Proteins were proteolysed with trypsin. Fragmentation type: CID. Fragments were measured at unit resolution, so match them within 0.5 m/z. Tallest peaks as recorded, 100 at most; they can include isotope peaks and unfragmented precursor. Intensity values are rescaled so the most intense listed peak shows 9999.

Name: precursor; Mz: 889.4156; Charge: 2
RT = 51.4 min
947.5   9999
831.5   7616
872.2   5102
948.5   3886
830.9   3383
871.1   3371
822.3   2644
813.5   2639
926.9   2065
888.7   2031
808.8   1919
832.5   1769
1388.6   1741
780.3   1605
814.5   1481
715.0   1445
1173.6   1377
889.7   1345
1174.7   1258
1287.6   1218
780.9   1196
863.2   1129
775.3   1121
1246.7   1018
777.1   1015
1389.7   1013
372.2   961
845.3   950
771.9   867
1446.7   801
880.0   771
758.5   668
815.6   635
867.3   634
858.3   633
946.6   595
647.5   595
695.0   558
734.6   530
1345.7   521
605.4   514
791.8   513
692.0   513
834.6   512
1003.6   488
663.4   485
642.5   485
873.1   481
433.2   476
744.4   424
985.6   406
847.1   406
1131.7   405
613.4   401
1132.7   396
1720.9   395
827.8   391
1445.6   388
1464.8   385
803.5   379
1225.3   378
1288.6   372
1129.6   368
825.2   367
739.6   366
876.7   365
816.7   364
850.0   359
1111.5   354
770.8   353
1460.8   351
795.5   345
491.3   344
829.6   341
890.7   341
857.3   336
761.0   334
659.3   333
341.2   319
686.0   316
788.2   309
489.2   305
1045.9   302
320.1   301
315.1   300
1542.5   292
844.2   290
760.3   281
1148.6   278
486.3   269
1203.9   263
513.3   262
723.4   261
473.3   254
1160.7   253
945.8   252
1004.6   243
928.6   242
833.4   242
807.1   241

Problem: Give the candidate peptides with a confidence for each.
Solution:
- IGFDVDKGDPENTGNTV	confident, 99%

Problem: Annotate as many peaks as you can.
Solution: 947.5 = b9+, 831.5 = y8+, 948.5 = b9+ M+1, 830.9 = b16++, 832.5 = b8+, 1388.6 = b13+, 1173.6 = b11+, 1174.7 = b11+ M+1, 1287.6 = b12+, 775.3 = b7+, 1246.7 = y12+, 1389.7 = b13+ M+1, 372.2 = y4-H2O+, 758.5 = b7-NH3+, 1345.7 = y13+, 605.4 = y6+, 1003.6 = y10+, 433.2 = b4+, 1288.6 = b12+ M+1, 1460.8 = y14+, 491.3 = y5+, 473.3 = y5-H2O+, 1004.6 = y10+ M+1, 833.4 = b8+ M+1